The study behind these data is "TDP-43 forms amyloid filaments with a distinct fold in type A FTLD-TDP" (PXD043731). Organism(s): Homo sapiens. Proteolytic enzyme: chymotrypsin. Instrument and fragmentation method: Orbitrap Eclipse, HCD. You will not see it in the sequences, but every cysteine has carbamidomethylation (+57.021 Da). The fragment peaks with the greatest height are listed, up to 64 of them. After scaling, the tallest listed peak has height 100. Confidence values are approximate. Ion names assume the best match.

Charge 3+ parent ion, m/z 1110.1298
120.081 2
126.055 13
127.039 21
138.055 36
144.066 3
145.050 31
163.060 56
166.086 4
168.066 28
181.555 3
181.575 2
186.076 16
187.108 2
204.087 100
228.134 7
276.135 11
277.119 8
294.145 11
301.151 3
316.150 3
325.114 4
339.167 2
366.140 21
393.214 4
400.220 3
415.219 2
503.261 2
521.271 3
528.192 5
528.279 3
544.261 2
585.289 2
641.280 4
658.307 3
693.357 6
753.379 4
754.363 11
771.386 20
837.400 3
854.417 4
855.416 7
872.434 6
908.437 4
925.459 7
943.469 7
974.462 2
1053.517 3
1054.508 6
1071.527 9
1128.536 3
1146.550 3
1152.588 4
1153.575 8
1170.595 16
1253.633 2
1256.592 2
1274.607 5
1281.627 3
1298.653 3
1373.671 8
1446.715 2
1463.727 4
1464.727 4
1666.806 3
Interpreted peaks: [(166.086, "y1 +F"), (294.145, "y2 +Q"), (393.214, "y3 +V"), (521.271, "y4 +Q"), (693.357, "y6 +TA"), (187.108, "b2 +SV"), (316.150, "b3 +E"), (415.219, "b4 +V"), (544.261, "b5 +E"), (658.307, "b6 +N"), (771.386, "b7 +I"), (872.434, "b8 +T"), (943.469, "b9 +A"), (1071.527, "b10 +Q"), (1170.595, "b11 +V"), (1298.653, "b12 +Q"), (276.135, "y2-H2O"), (277.119, "y2-NH3"), (503.261, "y4-H2O"), (641.280, "b6-NH3"), (753.379, "b7-H2O"), (754.363, "b7-NH3"), (854.417, "b8-H2O"), (855.416, "b8-NH3"), (925.459, "b9-H2O"), (1053.517, "b10-H2O"), (1054.508, "b10-NH3"), (1152.588, "b11-H2O"), (1153.575, "b11-NH3"), (1281.627, "b12-NH3"), (138.055, "HexNAc fragment"), (144.066, "HexNAc fragment"), (168.066, "HexNAc-2H2O"), (186.076, "HexNAc-H2O"), (204.087, "HexNAc"), (366.140, "HexHexNAc"), (528.192, "Hex2HexNAc"), (1463.727, "Y0"), (1666.806, "Y1"), (228.134, "internal NI"), (301.151, "internal TAQ"), (400.220, "internal NITA"), (120.081, "immonium F"), (1464.727, "Y0 M+1")]
Shortlist:
- SVEVEN[+1864.6342]ITAQVQF	0.90
PTMs: an N-glycan of composition HexNAc2Hex9 on N6
Elemental formula: C134H218N18O78
Calculated mass: 3327.3645 Da
Mass error: +0.9 ppm
Explained intensity: 71%
From protein: Transmembrane protein 106B (TMEM106B, Q9NUM4)
Species: Homo sapiens
Neutral mass: 3327.368 Da
Residues the ladder does not order: S1-V2